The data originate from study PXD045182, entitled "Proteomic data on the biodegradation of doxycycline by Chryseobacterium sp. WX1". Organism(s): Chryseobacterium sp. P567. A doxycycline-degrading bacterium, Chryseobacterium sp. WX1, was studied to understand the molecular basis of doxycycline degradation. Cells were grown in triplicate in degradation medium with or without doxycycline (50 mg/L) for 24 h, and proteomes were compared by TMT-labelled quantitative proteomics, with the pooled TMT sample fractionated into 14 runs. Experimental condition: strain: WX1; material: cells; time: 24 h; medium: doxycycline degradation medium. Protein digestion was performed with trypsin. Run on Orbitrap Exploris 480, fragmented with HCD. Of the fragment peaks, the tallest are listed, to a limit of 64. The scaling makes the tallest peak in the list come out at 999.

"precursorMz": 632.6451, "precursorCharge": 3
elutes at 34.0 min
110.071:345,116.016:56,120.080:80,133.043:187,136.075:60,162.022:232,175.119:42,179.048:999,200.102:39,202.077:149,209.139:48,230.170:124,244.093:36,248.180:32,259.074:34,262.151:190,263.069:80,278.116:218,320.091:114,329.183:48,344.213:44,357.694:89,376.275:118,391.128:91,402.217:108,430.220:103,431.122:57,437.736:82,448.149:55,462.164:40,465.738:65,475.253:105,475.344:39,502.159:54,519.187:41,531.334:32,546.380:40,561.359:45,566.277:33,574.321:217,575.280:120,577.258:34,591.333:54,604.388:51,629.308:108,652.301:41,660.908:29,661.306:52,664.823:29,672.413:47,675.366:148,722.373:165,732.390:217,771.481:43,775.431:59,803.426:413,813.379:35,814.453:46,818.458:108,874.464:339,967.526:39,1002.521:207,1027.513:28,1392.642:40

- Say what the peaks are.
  [(179.048, "y1 +C(+57.02)"), (278.116, "y2 +V"), (344.213, "b1 +(+229.16)-N"), (475.253, "b2 +M"), (574.321, "b3 +V"), (675.366, "b4 +T"), (732.390, "b5 +G"), (803.426, "b6 +A"), (874.464, "b7 +A"), (1002.521, "b8 +Q"), (1392.642, "b12"), (775.431, "a6"), (200.102, "internal AQ"), (244.093, "internal DGA"), (263.069, "internal M(+15.99)D"), (320.091, "internal M(+15.99)DG"), (329.183, "internal VTGA"), (391.128, "internal QM(+15.99)D"), (448.149, "internal QM(+15.99)DG"), (462.164, "internal AQM(+15.99)D"), (133.043, "imm(C(cam))"), (230.170, "whole tag")]

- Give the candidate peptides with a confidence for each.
  (+229.16)-NMVTGAAQM(+15.99)DGAILVC(+57.02)
Reliability: confident, 99%

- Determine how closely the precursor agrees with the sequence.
  The deviation from the calculated m/z of 632.6457 is -1.0 ppm.